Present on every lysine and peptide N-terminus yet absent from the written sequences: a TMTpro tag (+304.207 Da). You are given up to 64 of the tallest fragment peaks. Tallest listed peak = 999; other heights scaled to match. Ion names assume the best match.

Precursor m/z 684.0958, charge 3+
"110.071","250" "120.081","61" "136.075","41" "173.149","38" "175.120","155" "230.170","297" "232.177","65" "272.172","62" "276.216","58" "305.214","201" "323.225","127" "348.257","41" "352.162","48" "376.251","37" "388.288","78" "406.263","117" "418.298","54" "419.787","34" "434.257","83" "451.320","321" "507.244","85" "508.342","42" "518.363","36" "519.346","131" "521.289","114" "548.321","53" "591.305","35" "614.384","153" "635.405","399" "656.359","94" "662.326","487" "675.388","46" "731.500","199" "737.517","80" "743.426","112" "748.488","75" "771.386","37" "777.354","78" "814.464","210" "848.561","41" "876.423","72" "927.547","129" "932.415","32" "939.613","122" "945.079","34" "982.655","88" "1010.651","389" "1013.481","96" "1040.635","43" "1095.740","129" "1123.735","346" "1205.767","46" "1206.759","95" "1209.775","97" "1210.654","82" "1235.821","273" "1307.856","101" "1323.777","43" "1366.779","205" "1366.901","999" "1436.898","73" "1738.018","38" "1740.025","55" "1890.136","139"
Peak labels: imm Y (136.08); cleaved tag (305.21); b2++ (419.79); y1 (451.32); y2 (614.38); b1 (737.52); y3 (743.43); y4 (814.46); y5 (927.55); b3 (939.61); a4 (982.66); b4 (1010.65); y6 (1040.64); a5 (1095.74); b5 (1123.74); b7 (1307.86); b8 (1436.90)
Match: KTTAIIAEYK
Confidence in the match: 99%
Modified residues: only the fixed ones
Elemental formula: C76[13C]21H163N15[15N]6O25
Calculated monoisotopic mass: 2049.2656 Da
Mass error: +0.0 ppm
Matched intensity: 31%
Bonds covered: 9 of 9
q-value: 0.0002
Precursor neutral mass: 2049.266 Da
Order taken from the database: none

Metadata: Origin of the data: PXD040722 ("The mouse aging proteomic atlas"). Organism(s): Mus musculus. Sample details: strain: C57BL/6J; genotype: wild type; mixed in run: ages 6, 15, 24 and 30 months. Digestion: trypsin. The peptides were measured on Orbitrap Fusion Lumos.